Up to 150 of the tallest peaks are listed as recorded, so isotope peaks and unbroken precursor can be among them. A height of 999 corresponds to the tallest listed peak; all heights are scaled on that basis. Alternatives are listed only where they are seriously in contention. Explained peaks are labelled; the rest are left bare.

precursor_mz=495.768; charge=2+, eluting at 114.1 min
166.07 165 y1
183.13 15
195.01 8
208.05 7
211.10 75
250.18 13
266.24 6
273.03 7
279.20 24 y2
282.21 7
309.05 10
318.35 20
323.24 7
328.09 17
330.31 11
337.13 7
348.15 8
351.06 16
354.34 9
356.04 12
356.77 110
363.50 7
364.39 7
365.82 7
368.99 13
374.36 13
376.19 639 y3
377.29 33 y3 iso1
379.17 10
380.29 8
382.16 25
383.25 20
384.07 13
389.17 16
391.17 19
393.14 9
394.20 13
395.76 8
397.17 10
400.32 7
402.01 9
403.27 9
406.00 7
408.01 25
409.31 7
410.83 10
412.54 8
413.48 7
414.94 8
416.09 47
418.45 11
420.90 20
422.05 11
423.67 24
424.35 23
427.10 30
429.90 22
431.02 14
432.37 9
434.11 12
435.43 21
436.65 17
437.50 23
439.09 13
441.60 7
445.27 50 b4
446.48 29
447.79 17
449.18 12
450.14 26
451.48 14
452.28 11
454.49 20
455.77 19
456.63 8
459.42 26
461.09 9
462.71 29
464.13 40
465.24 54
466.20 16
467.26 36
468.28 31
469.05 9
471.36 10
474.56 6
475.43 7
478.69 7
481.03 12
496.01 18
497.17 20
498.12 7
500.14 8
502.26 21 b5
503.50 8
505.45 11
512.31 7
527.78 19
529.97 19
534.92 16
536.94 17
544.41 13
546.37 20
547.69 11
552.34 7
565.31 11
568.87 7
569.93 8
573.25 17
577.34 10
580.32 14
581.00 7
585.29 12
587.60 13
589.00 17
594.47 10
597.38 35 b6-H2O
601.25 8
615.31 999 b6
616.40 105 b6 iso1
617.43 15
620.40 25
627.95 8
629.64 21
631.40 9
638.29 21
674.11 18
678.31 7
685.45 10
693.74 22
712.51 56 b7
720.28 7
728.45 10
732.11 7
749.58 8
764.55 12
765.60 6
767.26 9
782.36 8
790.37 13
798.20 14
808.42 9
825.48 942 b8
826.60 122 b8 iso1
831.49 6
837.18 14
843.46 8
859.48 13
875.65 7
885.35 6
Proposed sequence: APEFGLPLF [confident, 99%]
PTMs: none
Chemical formula: C50H71N9O12
Share of listed intensity explained: 61%
Backbone bonds with an ion: 5 of 8
From protein: Uncharacterized protein (mhp493, Q600G2)
Species: Mesomycoplasma hyopneumoniae
Peptide ends: one end was not made by the enzyme
Residues whose order the peaks leave open: A1-F4

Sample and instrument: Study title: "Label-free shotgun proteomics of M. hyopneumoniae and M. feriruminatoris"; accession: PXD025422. The study's record names Mesomycoplasma hyopneumoniae 232 and Mycoplasma feriruminatoris. Cleaved with trypsin. The measurements used LTQ Orbitrap Velos as the mass spectrometer and CID for fragmentation. Low-resolution MS/MS; allow 0.5 m/z on fragment masses.